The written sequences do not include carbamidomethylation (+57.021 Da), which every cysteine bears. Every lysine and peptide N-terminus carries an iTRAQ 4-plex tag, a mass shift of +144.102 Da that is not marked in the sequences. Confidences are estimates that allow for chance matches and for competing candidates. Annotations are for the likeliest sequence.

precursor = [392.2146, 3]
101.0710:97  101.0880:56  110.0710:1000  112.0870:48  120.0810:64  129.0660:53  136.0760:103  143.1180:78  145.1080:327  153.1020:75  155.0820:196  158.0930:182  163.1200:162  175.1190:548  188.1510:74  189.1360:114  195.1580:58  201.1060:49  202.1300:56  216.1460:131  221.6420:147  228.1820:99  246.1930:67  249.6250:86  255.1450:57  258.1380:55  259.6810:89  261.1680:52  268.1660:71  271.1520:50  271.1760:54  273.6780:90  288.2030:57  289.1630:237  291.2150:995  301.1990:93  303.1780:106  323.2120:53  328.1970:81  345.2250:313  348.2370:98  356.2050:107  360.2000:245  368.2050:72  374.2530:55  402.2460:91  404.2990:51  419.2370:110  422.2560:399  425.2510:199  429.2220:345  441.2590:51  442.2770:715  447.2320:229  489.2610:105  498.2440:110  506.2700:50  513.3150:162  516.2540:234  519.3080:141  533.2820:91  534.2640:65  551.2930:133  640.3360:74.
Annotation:
* 175.1190 = y1
* 288.2030 = y2
* 345.2250 = y3
* 442.2770 = y4
* 221.6420 = y4^2+
* 513.3150 = y5
* 216.1460 = b1
* 303.1780 = b2
* 360.2000 = b3
* 447.2320 = b4
* 534.2640 = b5
* 158.0930 = y1-NH3
* 271.1760 = y2-NH3
* 328.1970 = y3-NH3
* 425.2510 = y4-NH3
* 429.2220 = b4-H2O
* 516.2540 = b5-H2O
* 188.1510 = a1
* 419.2370 = a4
* 506.2700 = a5
* 268.1660 = PGL internal
* 101.0710 = Imm-Q
* 112.0870 = Imm-R-NH3
* 145.1080 = whole tag
Proposed sequence: ASGSSQAPGLR [99%]
PTMs: only the fixed ones | Elemental formula: C45[13C]3H83N16[15N]O17 | Backbone bonds with an ion: 10 of 10 | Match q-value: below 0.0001 | Source protein: A-kinase anchor protein 3 (Akap3, O88987) | Location: 203-213 | Precursor neutral mass: 1173.622 Da

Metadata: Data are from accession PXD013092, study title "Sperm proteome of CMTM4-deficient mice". Sample from Mus musculus. Recorded for this sample: material: sperm; itraq mix: Cmtm4 knockout and wild type. Digested with trypsin. What were the spectra measured on? Q Exactive.